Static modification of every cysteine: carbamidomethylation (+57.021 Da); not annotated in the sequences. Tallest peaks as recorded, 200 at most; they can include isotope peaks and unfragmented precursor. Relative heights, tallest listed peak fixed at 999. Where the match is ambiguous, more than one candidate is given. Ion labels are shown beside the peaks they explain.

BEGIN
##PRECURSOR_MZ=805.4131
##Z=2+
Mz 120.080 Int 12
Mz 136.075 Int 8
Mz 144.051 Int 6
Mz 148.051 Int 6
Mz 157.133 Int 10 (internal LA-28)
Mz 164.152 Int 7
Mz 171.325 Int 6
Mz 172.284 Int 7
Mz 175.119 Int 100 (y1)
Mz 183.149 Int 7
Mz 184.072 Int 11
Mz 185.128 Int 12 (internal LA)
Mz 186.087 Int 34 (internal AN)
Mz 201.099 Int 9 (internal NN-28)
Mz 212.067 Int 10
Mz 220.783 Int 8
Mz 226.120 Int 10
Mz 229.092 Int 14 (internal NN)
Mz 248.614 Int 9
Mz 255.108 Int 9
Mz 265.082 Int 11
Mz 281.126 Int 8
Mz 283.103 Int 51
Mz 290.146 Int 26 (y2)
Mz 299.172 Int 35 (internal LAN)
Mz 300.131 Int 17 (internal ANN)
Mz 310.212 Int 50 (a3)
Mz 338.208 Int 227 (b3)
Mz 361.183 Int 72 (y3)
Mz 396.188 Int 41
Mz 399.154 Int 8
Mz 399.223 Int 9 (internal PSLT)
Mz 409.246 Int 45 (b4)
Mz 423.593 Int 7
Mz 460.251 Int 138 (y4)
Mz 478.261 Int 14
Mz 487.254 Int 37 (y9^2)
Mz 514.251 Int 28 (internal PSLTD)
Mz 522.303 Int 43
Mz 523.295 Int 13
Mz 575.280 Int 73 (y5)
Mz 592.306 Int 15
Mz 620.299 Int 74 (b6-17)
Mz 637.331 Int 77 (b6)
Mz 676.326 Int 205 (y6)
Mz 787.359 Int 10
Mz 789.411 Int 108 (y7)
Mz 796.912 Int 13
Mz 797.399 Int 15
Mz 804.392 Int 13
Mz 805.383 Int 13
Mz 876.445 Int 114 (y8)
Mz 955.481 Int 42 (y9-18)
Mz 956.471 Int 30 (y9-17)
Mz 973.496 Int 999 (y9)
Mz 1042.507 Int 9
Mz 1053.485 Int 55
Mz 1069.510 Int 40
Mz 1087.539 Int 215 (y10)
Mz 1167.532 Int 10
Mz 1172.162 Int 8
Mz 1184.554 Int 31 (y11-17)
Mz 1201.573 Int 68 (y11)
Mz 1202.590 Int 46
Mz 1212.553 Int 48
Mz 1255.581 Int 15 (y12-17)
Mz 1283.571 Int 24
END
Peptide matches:
#1 [Gln->pyro-Glu]-QLLANNPSLTDVADR | high
Elemental formula: C68H112N20O25
Calculated monoisotopic mass: 1608.8107 Da
Mass error: +0.6 ppm
Cleavages seen: 12 of 14
Protein: Spectrin beta chain, non-erythrocytic 1 isoform X1 (LOC113507246, A0A7E5WZP3)
Protein positions: 1288-1302

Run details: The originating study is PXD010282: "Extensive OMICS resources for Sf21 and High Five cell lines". Species listed for the study: Spodoptera frugiperda and Trichoplusia ni. Recorded for this sample: strain: High Five; material: cells; extract: tryptic peptides, high pH reversed-phase prefractionated; method: MaxQuant Andromeda peak list, HCD FTMS. Protease: trypsin. Multiply charged fragments may be listed at their singly charged m/z, since the data were charge-deconvoluted.